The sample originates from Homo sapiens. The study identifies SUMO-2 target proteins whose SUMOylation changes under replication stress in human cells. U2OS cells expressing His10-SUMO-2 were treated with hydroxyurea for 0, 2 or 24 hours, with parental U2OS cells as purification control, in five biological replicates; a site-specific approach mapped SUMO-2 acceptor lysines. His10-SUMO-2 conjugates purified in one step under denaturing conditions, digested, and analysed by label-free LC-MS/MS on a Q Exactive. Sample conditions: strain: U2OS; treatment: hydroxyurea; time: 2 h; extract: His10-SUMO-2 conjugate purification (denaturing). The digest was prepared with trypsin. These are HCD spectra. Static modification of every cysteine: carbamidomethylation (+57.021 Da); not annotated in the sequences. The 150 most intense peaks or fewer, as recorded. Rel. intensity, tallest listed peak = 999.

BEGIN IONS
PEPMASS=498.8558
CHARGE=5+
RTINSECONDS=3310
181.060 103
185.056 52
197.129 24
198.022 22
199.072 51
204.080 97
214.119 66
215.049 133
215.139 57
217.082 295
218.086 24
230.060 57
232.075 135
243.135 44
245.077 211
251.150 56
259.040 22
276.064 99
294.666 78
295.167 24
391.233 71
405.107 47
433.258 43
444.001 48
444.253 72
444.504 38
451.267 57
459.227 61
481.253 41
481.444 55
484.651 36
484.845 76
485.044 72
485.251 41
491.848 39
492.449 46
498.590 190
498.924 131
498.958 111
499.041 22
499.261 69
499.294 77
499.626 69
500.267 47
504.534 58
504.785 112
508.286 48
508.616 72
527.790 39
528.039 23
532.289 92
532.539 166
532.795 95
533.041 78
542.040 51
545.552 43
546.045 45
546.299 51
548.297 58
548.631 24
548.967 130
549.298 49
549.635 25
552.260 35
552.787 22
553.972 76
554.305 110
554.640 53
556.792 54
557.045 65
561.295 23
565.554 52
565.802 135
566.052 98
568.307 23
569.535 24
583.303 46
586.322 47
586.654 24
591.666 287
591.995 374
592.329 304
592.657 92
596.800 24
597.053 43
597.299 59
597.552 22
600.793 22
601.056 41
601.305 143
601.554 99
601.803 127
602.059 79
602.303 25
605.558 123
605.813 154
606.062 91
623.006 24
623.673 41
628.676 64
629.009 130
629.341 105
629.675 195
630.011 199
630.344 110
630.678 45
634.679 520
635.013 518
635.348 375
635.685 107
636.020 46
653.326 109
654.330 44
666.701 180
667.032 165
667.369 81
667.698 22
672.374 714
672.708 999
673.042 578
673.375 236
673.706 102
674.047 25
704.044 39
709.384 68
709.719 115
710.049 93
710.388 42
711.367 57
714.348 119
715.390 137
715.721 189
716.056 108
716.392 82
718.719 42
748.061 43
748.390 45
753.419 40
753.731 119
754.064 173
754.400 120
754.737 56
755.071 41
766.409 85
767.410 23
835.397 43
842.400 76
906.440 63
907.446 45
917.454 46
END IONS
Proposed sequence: ACDELELHQRFLREGRFWK
Assignment confidence: fairly high, 90%
Mods: only the fixed ones
Chemical formula: C111H168N34O30S
Monoisotopic mass: 2489.2386 Da
Precursor mass error: +1.6 ppm
Species: Homo sapiens
Neutral mass: 2489.243 Da
Stretches of unproven order: Q9-K19
Peak assignments: 672.708 [y15+++ isotope], 672.374 [y15+++], 673.042 [y15+++ 2nd isotope], 634.679 [y14+++], 635.013 [y14+++ isotope], 635.348 [y14+++ 2nd isotope], 591.995 [y13+++ isotope], 592.329 [y13+++ 2nd isotope], 591.666 [y13+++], 673.375 [y15+++ 3rd isotope], 715.721 [y16+++ isotope], 754.064 [y17+++ isotope], 715.390 [y16+++], 232.075 [b2], 754.400 [y17+++ 2nd isotope], 753.731 [y17+++], 554.305 [y12+++ isotope], 716.056 [y16+++ 2nd isotope], 635.685 [y14+++ 3rd isotope], 204.080 [a2], 716.392 [y16+++ 3rd isotope], 553.972 [y12+++], 508.616 [y11+++ isotope], 754.737 [y17+++ 3rd isotope], 554.640 [y12+++ 2nd isotope], 508.286 [y11+++], 405.107 [int CDE], 481.253 [y7-NH3++], 484.651 [y18^5]